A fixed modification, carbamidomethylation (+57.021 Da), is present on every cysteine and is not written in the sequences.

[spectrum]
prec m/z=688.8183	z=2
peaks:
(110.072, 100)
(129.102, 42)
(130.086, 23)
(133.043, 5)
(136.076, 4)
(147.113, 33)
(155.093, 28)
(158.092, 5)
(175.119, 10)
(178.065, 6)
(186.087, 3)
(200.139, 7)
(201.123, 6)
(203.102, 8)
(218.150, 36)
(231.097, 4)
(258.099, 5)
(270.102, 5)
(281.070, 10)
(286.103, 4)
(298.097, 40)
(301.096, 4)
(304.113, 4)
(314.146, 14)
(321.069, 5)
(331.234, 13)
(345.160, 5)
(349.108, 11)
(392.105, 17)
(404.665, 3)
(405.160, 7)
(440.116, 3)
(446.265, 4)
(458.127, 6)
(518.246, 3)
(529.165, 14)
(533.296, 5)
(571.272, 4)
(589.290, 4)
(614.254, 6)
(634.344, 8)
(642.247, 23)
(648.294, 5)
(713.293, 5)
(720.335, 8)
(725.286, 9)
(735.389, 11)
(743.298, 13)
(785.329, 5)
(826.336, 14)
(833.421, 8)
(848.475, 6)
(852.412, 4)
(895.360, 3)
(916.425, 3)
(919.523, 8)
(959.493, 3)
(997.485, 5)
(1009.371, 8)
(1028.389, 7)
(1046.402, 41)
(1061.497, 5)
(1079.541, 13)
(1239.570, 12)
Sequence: HCCALTTSDIAK (confidence 99%)
Mods: only the fixed ones
Chemical formula: C55H93N17O20S2
Mass error: -0.3 ppm
Intensity explained: 75%
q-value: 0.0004
Neutral mass: 1375.622 Da
Assignments: 110.07 [H immonium] | 129.10 [y1-18] | 130.09 [y1-17] | 133.04 [C(cam) immonium] | 147.11 [y1] | 200.14 [y2-18] | 201.12 [y2-17] | 203.10 [internal TT] | 218.15 [y2] | 270.10 [a2] | 286.10 [internal TSD-18] | 298.10 [b2] | 304.11 [internal TSD] | 321.07 [internal CC] | 331.23 [y3] | 345.16 [internal CAL] | 392.11 [internal CCA] | 405.16 [internal TTSD] | 440.12 [b3-18] | 446.27 [y4] | 458.13 [b3] | 529.17 [b4] | 533.30 [y5] | 614.25 [a5] | 634.34 [y6] | 642.25 [b5] | 725.29 [b6-18] | 735.39 [y7] | 743.30 [b6] | 826.34 [b7-18] | 848.48 [y8] | 1028.39 [b9-18] | 1046.40 [b9] | 1079.54 [y10] | 1239.57 [y11]

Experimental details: Species in the dataset: Spodoptera frugiperda and Trichoplusia ni. Conditions of this sample: strain: Sf21; material: cells; extract: tryptic peptides, high pH reversed-phase prefractionated; method: MaxQuant Andromeda peak list, HCD FTMS. Digestion of the proteins employed trypsin. Peaks come from MaxQuant's processed lists, in which most multiply charged fragments are given as 1+.